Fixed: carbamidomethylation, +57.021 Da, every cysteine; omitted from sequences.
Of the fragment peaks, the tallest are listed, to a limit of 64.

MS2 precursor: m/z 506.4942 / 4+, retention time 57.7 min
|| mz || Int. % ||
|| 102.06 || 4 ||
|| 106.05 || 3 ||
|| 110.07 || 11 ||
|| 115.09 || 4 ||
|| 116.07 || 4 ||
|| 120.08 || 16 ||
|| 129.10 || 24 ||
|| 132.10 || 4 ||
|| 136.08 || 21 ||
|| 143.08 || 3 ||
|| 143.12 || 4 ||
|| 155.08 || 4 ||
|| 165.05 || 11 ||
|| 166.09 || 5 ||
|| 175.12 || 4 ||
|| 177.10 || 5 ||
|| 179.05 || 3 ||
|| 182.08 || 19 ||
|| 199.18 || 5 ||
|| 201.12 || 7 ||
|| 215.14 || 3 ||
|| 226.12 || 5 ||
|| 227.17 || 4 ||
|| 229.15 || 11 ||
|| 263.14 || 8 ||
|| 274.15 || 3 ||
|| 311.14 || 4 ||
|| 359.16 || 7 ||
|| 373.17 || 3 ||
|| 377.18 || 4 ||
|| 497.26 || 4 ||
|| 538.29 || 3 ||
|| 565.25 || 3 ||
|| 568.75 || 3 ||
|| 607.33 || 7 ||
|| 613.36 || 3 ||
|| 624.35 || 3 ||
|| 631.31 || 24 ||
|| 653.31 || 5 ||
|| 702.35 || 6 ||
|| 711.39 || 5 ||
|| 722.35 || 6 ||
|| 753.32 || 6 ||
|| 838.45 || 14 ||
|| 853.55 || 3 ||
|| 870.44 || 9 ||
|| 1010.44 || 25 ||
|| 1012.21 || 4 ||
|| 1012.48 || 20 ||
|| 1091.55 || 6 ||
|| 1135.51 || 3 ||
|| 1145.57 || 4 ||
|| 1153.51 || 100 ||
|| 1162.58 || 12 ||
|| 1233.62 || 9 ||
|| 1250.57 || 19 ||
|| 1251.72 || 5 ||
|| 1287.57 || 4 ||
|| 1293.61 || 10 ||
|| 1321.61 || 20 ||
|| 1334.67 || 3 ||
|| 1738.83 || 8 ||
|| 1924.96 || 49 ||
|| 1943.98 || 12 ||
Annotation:
ion	m/z
y1 +S	106.05
y6	631.31
y7 +A	702.35
y9 +PA	870.44
b3++ +RML	201.12
b4 +H	538.29
b5 +D	653.31
b9	1153.51
b10 +P	1250.57
b11 +A	1321.61
b9-H2O	1135.51
b9-NH3++	568.75
a11	1293.61
imm. H	110.07
Peptide matches:
* RMLHDNRDDPAAPRQSGS: highly likely, 90%
Modified residues: none
Formula: C80H131N31O29S
Theoretical neutral mass: 2021.9450 Da
Matched intensity: 35%
Bonds covered: 8 of 17
From protein: PDZ and LIM domain protein 3 (Pdlim3, O70209)
Protein's organism: Mus musculus
Precursor neutral mass: 2021.948 Da

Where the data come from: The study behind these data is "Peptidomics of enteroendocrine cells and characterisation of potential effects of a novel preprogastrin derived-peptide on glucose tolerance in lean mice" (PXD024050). The sample was obtained from Mus musculus. Enzyme: none (no digestion step). MS/MS acquired on Q Exactive.